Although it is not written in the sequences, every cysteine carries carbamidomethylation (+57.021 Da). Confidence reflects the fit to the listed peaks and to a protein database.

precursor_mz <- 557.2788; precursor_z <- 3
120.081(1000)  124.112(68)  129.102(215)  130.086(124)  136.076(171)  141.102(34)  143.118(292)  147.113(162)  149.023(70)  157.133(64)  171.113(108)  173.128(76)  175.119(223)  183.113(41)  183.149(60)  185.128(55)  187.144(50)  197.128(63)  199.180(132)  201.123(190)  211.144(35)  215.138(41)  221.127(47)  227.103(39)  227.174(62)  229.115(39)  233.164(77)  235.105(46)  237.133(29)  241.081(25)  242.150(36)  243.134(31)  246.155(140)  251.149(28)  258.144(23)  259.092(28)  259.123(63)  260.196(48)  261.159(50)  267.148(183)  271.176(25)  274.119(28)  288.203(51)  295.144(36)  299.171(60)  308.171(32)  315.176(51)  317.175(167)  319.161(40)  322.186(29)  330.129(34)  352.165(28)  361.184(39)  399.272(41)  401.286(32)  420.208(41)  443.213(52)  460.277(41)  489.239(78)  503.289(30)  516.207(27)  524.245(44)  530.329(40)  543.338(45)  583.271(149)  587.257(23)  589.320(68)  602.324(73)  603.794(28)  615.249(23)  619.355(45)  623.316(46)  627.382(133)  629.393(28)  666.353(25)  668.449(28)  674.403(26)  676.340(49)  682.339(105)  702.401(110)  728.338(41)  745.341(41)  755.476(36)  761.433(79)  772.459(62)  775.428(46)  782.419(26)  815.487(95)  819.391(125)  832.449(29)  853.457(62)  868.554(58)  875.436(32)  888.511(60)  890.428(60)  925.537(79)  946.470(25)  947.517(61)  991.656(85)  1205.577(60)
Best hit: FFGISDIAHVYTGDK
Assignment confidence: very strong, 99%
Competing matches: -
Precursor mass error: -0.1 ppm; Share of listed intensity explained: 35%; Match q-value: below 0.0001; Protein match: Putative beta-galactosidase (A0A3Q0KCC6); Location: 392-406; Taxon: Schistosoma mansoni; Observed mass: 1668.815 Da
Peak assignments: [(147.113, "y1"), (319.161, "y3"), (420.208, "y4"), (583.271, "y5"), (682.339, "y6"), (819.391, "y7"), (890.428, "y8"), (1205.577, "y11"), (295.144, "b2"), (352.165, "b3"), (676.340, "b12++"), (129.102, "y1-H2O"), (130.086, "y1-NH3"), (267.148, "a2"), (258.144, "int(GIS)"), (308.171, "int(AHV)"), (322.186, "int(IAH)"), (120.081, "Imm-F"), (136.076, "Imm-Y")]

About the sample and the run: Sample from Schistosoma mansoni. Experimental condition: material: male posterior third (back end); time: adult, 45 days after mouse infection; sex: male. The peptides result from digestion with trypsin.